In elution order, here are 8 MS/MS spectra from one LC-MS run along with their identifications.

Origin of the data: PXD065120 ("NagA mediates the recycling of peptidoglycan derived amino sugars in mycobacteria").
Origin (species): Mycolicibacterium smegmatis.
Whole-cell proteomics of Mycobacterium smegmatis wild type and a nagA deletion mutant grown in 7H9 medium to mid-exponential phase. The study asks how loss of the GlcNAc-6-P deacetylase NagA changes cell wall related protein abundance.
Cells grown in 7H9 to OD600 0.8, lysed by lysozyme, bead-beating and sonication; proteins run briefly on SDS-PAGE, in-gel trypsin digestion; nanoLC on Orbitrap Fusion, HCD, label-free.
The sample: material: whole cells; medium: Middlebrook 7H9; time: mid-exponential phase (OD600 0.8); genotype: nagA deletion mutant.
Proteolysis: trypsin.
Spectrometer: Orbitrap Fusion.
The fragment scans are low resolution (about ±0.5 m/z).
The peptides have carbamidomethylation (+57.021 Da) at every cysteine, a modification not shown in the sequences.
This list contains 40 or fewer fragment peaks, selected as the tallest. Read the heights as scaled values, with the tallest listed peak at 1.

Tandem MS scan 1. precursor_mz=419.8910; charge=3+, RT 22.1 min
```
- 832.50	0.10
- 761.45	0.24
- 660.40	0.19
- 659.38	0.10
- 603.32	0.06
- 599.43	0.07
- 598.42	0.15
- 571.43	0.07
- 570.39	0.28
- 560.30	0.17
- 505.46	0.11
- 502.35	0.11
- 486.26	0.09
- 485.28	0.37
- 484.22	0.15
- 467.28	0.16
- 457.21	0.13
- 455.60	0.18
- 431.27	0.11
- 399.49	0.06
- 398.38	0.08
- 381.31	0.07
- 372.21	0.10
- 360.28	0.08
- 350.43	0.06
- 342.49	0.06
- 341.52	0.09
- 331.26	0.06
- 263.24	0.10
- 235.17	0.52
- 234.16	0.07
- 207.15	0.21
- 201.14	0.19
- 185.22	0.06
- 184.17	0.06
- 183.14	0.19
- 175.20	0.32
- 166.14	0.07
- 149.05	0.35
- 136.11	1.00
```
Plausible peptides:
  YVYATGTAAGKR (99%)
Assigned peaks:
```
- 832.50	0.10 = y9
- 761.45	0.24 = y8
- 660.40	0.19 = y7
- 659.38	0.10 = unknown
- 603.32	0.06 = y6
- 599.43	0.07 = b5 iso1
- 598.42	0.15 = b5
- 571.43	0.07 = unknown
- 570.39	0.28 = unknown
- 560.30	0.17 = unknown
- 505.46	0.11 = unknown
- 502.35	0.11 = y5
- 486.26	0.09 = y5-NH3 iso1
- 485.28	0.37 = y5-NH3
- 484.22	0.15 = unknown
- 467.28	0.16 = unknown
- 457.21	0.13 = unknown
- 455.60	0.18 = unknown
- 431.27	0.11 = y4
- 399.49	0.06 = unknown
- 398.38	0.08 = unknown
- 381.31	0.07 = y8^2
- 372.21	0.10 = y8-H2O^2
- 360.28	0.08 = y3
- 350.43	0.06 = unknown
- 342.49	0.06 = unknown
- 341.52	0.09 = unknown
- 331.26	0.06 = unknown
- 263.24	0.10 = b2
- 235.17	0.52 = a2
- 234.16	0.07 = unknown
- 207.15	0.21 = unknown
- 201.14	0.19 = unknown
- 185.22	0.06 = unknown
- 184.17	0.06 = unknown
- 183.14	0.19 = unknown
- 175.20	0.32 = y1
- 166.14	0.07 = unknown
- 149.05	0.35 = unknown
- 136.11	1.00 = Imm-Y
```

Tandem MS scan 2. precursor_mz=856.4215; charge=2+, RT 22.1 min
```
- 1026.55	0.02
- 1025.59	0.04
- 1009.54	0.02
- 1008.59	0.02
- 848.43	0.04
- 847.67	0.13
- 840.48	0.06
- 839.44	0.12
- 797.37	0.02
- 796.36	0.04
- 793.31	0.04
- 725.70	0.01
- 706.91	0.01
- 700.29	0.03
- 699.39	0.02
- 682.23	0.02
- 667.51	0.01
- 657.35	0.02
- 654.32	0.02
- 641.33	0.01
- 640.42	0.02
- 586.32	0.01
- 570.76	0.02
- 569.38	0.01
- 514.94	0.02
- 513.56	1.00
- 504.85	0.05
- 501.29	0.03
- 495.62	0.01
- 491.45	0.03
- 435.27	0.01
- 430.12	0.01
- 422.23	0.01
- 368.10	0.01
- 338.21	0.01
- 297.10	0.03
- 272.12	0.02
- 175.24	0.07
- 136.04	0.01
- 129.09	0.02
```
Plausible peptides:
  EQGAGEDPATVRPTQR (90%)
Assigned peaks:
```
- 1026.55	0.02 = y9 iso1
- 1025.59	0.04 = y9
- 1009.54	0.02 = unknown
- 1008.59	0.02 = y9-NH3
- 848.43	0.04 = unknown
- 847.67	0.13 = prec-H2O^2
- 840.48	0.06 = unknown
- 839.44	0.12 = y7-H2O
- 797.37	0.02 = unknown
- 796.36	0.04 = unknown
- 793.31	0.04 = unknown
- 725.70	0.01 = unknown
- 706.91	0.01 = unknown
- 700.29	0.03 = unknown
- 699.39	0.02 = y13^2
- 682.23	0.02 = unknown
- 667.51	0.01 = unknown
- 657.35	0.02 = unknown
- 654.32	0.02 = unknown
- 641.33	0.01 = unknown
- 640.42	0.02 = y5-NH3
- 586.32	0.01 = unknown
- 570.76	0.02 = y10^2
- 569.38	0.01 = unknown
- 514.94	0.02 = unknown
- 513.56	1.00 = y9^2
- 504.85	0.05 = unknown
- 501.29	0.03 = y4
- 495.62	0.01 = unknown
- 491.45	0.03 = unknown
- 435.27	0.01 = unknown
- 430.12	0.01 = unknown
- 422.23	0.01 = unknown
- 368.10	0.01 = unknown
- 338.21	0.01 = unknown
- 297.10	0.03 = b3-H2O
- 272.12	0.02 = unknown
- 175.24	0.07 = y1
- 136.04	0.01 = unknown
- 129.09	0.02 = unknown
```

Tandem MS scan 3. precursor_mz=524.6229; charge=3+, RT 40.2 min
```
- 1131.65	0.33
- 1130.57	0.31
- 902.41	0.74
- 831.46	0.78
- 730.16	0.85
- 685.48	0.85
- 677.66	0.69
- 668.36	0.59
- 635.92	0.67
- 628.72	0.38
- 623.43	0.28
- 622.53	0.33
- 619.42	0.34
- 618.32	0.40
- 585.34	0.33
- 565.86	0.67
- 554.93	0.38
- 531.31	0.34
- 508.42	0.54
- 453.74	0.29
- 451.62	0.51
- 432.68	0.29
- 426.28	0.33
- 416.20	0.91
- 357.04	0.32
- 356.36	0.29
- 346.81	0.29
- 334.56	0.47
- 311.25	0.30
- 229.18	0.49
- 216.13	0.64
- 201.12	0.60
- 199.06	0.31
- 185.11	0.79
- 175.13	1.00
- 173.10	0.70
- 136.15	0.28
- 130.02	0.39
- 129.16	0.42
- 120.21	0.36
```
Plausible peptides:
  ISQLDLAYHDIKR (99%)
Assigned peaks:
```
- 1131.65	0.33 = unknown
- 1130.57	0.31 = y9
- 902.41	0.74 = y7
- 831.46	0.78 = y6
- 730.16	0.85 = y12^2
- 685.48	0.85 = unknown
- 677.66	0.69 = unknown
- 668.36	0.59 = y5
- 635.92	0.67 = unknown
- 628.72	0.38 = unknown
- 623.43	0.28 = unknown
- 622.53	0.33 = y10^2
- 619.42	0.34 = unknown
- 618.32	0.40 = unknown
- 585.34	0.33 = unknown
- 565.86	0.67 = y9^2
- 554.93	0.38 = unknown
- 531.31	0.34 = y4
- 508.42	0.54 = y8^2
- 453.74	0.29 = unknown
- 451.62	0.51 = y7^2
- 432.68	0.29 = unknown
- 426.28	0.33 = unknown
- 416.20	0.91 = y3 or y6^2
- 357.04	0.32 = unknown
- 356.36	0.29 = unknown
- 346.81	0.29 = unknown
- 334.56	0.47 = unknown
- 311.25	0.30 = unknown
- 229.18	0.49 = unknown
- 216.13	0.64 = unknown
- 201.12	0.60 = b2
- 199.06	0.31 = unknown
- 185.11	0.79 = unknown
- 175.13	1.00 = y1
- 173.10	0.70 = a2
- 136.15	0.28 = Imm-Y
- 130.02	0.39 = unknown
- 129.16	0.42 = unknown
- 120.21	0.36 = unknown
```

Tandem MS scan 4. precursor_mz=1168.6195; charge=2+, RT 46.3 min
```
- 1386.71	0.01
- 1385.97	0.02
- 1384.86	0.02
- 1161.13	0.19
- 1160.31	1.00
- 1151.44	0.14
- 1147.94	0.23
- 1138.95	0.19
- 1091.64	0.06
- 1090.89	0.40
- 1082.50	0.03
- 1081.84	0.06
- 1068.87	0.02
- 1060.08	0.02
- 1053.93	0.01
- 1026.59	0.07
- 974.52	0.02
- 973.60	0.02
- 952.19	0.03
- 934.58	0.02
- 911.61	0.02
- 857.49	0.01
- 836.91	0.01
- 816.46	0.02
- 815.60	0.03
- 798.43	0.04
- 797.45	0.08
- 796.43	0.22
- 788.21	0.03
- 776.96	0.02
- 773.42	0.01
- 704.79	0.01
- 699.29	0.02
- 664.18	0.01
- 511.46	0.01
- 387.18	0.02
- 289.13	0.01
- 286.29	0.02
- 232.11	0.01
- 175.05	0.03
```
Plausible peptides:
  REPAVAGDRPELTEASVVVAGGR (90%)
Assigned peaks:
```
- 1386.71	0.01 = unknown
- 1385.97	0.02 = y14 iso1
- 1384.86	0.02 = y14
- 1161.13	0.19 = unknown
- 1160.31	1.00 = unknown
- 1151.44	0.14 = unknown
- 1147.94	0.23 = unknown
- 1138.95	0.19 = unknown
- 1091.64	0.06 = unknown
- 1090.89	0.40 = y22^2
- 1082.50	0.03 = unknown
- 1081.84	0.06 = unknown
- 1068.87	0.02 = unknown
- 1060.08	0.02 = unknown
- 1053.93	0.01 = unknown
- 1026.59	0.07 = unknown
- 974.52	0.02 = unknown
- 973.60	0.02 = unknown
- 952.19	0.03 = unknown
- 934.58	0.02 = unknown
- 911.61	0.02 = unknown
- 857.49	0.01 = unknown
- 836.91	0.01 = unknown
- 816.46	0.02 = unknown
- 815.60	0.03 = y9
- 798.43	0.04 = unknown
- 797.45	0.08 = unknown
- 796.43	0.22 = b8
- 788.21	0.03 = unknown
- 776.96	0.02 = unknown
- 773.42	0.01 = unknown
- 704.79	0.01 = unknown
- 699.29	0.02 = unknown
- 664.18	0.01 = unknown
- 511.46	0.01 = unknown
- 387.18	0.02 = unknown
- 289.13	0.01 = unknown
- 286.29	0.02 = b2
- 232.11	0.01 = unknown
- 175.05	0.03 = y1
```

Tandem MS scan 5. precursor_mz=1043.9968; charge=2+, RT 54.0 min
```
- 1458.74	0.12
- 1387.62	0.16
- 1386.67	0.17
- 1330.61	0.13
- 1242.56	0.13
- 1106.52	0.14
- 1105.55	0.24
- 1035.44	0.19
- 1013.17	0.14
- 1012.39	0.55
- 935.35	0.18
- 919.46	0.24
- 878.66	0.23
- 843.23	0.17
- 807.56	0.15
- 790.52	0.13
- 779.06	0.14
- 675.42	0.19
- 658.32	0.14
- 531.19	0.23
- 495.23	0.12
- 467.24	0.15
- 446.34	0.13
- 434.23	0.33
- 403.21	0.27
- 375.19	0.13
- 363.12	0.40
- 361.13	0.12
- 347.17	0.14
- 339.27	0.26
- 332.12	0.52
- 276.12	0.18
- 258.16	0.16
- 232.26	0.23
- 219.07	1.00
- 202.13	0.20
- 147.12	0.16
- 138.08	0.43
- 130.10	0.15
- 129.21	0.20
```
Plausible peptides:
  AM[Oxidation]IAAGVAGSHWEDQLASEK (99%)
Assigned peaks:
```
- 1458.74	0.12 = unknown
- 1387.62	0.16 = y12 iso1
- 1386.67	0.17 = y12
- 1330.61	0.13 = unknown
- 1242.56	0.13 = y10
- 1106.52	0.14 = y9 iso1
- 1105.55	0.24 = y9
- 1035.44	0.19 = unknown
- 1013.17	0.14 = unknown
- 1012.39	0.55 = unknown
- 935.35	0.18 = unknown
- 919.46	0.24 = y8
- 878.66	0.23 = y17^2
- 843.23	0.17 = y16^2
- 807.56	0.15 = y15^2
- 790.52	0.13 = y7
- 779.06	0.14 = y14^2
- 675.42	0.19 = y6
- 658.32	0.14 = y6-NH3
- 531.19	0.23 = b6
- 495.23	0.12 = unknown
- 467.24	0.15 = unknown
- 446.34	0.13 = a5
- 434.23	0.33 = y4
- 403.21	0.27 = b4
- 375.19	0.13 = a4
- 363.12	0.40 = y3
- 361.13	0.12 = unknown
- 347.17	0.14 = unknown
- 339.27	0.26 = unknown
- 332.12	0.52 = b3
- 276.12	0.18 = y2
- 258.16	0.16 = y2-H2O
- 232.26	0.23 = unknown
- 219.07	1.00 = b2
- 202.13	0.20 = unknown
- 147.12	0.16 = y1
- 138.08	0.43 = unknown
- 130.10	0.15 = unknown
- 129.21	0.20 = unknown
```

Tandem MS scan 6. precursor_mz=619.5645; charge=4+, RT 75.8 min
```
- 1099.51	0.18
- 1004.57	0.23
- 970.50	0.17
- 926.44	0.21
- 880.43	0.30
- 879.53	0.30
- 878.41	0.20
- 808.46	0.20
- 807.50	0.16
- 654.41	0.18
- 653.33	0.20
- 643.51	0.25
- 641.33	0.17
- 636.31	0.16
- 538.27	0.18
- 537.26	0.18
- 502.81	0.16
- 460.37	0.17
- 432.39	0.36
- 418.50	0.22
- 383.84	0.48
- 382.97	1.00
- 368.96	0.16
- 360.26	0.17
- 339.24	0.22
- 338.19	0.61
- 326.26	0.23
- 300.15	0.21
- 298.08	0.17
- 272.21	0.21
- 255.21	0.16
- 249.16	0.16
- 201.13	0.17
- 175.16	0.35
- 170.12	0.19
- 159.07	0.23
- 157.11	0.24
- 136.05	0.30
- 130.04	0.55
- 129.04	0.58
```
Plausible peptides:
  EKVVNTVLADLGHETLDTSDYR (90%)
Assigned peaks:
```
- 1099.51	0.18 = y9
- 1004.57	0.23 = unknown
- 970.50	0.17 = y8
- 926.44	0.21 = unknown
- 880.43	0.30 = unknown
- 879.53	0.30 = unknown
- 878.41	0.20 = unknown
- 808.46	0.20 = unknown
- 807.50	0.16 = unknown
- 654.41	0.18 = unknown
- 653.33	0.20 = b6-H2O
- 643.51	0.25 = unknown
- 641.33	0.17 = y5
- 636.31	0.16 = y17^3
- 538.27	0.18 = unknown
- 537.26	0.18 = unknown
- 502.81	0.16 = b14^3
- 460.37	0.17 = unknown
- 432.39	0.36 = unknown
- 418.50	0.22 = unknown
- 383.84	0.48 = unknown
- 382.97	1.00 = unknown
- 368.96	0.16 = unknown
- 360.26	0.17 = unknown
- 339.24	0.22 = unknown
- 338.19	0.61 = y2
- 326.26	0.23 = unknown
- 300.15	0.21 = unknown
- 298.08	0.17 = unknown
- 272.21	0.21 = unknown
- 255.21	0.16 = unknown
- 249.16	0.16 = unknown
- 201.13	0.17 = unknown
- 175.16	0.35 = y1
- 170.12	0.19 = unknown
- 159.07	0.23 = unknown
- 157.11	0.24 = y1-H2O
- 136.05	0.30 = Imm-Y
- 130.04	0.55 = unknown
- 129.04	0.58 = unknown
```

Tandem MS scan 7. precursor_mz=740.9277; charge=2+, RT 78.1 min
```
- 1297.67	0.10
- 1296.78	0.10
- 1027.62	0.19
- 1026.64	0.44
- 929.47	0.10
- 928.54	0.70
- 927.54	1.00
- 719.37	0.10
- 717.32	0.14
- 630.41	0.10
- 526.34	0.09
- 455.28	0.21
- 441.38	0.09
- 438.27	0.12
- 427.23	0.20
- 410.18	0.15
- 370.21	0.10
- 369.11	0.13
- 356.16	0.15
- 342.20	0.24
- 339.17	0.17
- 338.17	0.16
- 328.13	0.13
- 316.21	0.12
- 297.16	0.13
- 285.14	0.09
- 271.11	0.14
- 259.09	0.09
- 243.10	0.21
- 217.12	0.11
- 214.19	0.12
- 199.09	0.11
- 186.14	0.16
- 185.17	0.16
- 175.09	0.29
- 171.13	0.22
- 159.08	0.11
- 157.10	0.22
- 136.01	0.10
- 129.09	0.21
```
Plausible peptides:
  ALGGGVVPLSAVVADR (90%)
Assigned peaks:
```
- 1297.67	0.10 = unknown
- 1296.78	0.10 = y14
- 1027.62	0.19 = y10 iso1
- 1026.64	0.44 = y10
- 929.47	0.10 = unknown
- 928.54	0.70 = y9 iso1
- 927.54	1.00 = y9
- 719.37	0.10 = unknown
- 717.32	0.14 = y7
- 630.41	0.10 = y6
- 526.34	0.09 = a7
- 455.28	0.21 = b6
- 441.38	0.09 = unknown
- 438.27	0.12 = b6-NH3
- 427.23	0.20 = a6
- 410.18	0.15 = unknown
- 370.21	0.10 = unknown
- 369.11	0.13 = unknown
- 356.16	0.15 = b5
- 342.20	0.24 = unknown
- 339.17	0.17 = b5-NH3
- 338.17	0.16 = b5-H2O
- 328.13	0.13 = a5
- 316.21	0.12 = unknown
- 297.16	0.13 = unknown
- 285.14	0.09 = unknown
- 271.11	0.14 = a4
- 259.09	0.09 = unknown
- 243.10	0.21 = unknown
- 217.12	0.11 = unknown
- 214.19	0.12 = a3
- 199.09	0.11 = unknown
- 186.14	0.16 = unknown
- 185.17	0.16 = b2
- 175.09	0.29 = y1
- 171.13	0.22 = unknown
- 159.08	0.11 = unknown
- 157.10	0.22 = a2 or y1-H2O
- 136.01	0.10 = unknown
- 129.09	0.21 = unknown
```

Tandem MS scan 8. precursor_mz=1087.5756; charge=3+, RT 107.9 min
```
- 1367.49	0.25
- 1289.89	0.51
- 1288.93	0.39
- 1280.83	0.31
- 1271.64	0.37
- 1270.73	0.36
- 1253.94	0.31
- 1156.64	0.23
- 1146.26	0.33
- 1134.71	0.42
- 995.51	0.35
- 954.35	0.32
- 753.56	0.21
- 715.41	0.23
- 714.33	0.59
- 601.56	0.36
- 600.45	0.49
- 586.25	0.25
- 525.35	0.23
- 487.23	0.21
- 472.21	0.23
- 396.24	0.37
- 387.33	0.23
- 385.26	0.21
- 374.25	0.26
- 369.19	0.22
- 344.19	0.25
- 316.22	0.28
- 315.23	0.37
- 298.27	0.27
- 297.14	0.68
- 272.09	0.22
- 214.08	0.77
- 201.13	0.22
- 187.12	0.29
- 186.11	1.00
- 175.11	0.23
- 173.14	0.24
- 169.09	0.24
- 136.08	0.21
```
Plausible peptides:
  NVTVDGVATDIGLVGDVEHVNAGSLLDLIAAGR (90%)
Assigned peaks:
```
- 1367.49	0.25 = unknown
- 1289.89	0.51 = unknown
- 1288.93	0.39 = y26^2
- 1280.83	0.31 = unknown
- 1271.64	0.37 = unknown
- 1270.73	0.36 = y13
- 1253.94	0.31 = unknown
- 1156.64	0.23 = y12
- 1146.26	0.33 = unknown
- 1134.71	0.42 = unknown
- 995.51	0.35 = unknown
- 954.35	0.32 = y19^2
- 753.56	0.21 = unknown
- 715.41	0.23 = y7
- 714.33	0.59 = unknown
- 601.56	0.36 = unknown
- 600.45	0.49 = y6
- 586.25	0.25 = b6
- 525.35	0.23 = unknown
- 487.23	0.21 = y5
- 472.21	0.23 = unknown
- 396.24	0.37 = b4-H2O
- 387.33	0.23 = unknown
- 385.26	0.21 = unknown
- 374.25	0.26 = y4
- 369.19	0.22 = unknown
- 344.19	0.25 = unknown
- 316.22	0.28 = unknown
- 315.23	0.37 = b3
- 298.27	0.27 = unknown
- 297.14	0.68 = b3-H2O
- 272.09	0.22 = unknown
- 214.08	0.77 = b2
- 201.13	0.22 = unknown
- 187.12	0.29 = unknown
- 186.11	1.00 = a2
- 175.11	0.23 = y1
- 173.14	0.24 = unknown
- 169.09	0.24 = unknown
- 136.08	0.21 = unknown
```